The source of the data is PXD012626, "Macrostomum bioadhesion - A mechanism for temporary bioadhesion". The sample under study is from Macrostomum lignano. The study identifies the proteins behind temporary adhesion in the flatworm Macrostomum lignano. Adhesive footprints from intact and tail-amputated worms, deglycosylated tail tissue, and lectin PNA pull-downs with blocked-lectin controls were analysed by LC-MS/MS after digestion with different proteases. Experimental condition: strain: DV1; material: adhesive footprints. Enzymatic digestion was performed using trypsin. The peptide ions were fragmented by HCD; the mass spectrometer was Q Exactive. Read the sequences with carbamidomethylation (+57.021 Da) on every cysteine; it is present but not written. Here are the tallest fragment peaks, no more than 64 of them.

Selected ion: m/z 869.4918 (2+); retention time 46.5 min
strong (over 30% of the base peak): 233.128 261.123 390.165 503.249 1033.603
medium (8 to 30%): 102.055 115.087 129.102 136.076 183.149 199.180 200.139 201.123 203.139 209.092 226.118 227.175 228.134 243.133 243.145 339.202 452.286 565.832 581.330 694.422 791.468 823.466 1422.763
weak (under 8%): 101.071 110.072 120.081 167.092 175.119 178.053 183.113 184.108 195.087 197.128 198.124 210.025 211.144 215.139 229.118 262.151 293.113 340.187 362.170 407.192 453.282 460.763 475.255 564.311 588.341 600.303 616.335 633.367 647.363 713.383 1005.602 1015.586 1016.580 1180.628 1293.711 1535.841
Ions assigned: y2 +IA (203.139), b2 +NK (243.145), b6 (694.422), b7 +E (823.466), b8 2+ +P (460.763), b9 +L (1033.603), b10 2+ +P (565.832), b11 +Y (1293.711), b11 2+ (647.363), b12 +E (1422.763), b13 +L (1535.841), b2-NH3 (226.118), b5-NH3 (564.311), b9-H2O (1015.586), b9-NH3 (1016.580), a9 (1005.602), PQL internal (339.202), LEP internal (340.187), PYE internal (390.165), PQLL internal (452.286), LPYE internal (503.249), PQLLE internal (581.330), PLPYE internal (600.303), PYELI internal (616.335), PLPYEL internal (713.383), immonium Q (101.071), immonium E (102.055), immonium Y (136.076)
Proposed peptide: NKPQLLEPLPYELIA [0.99]
Calculated monoisotopic mass: 1736.9713 Da | Precursor error: -1.3 ppm | Matched intensity: 57% | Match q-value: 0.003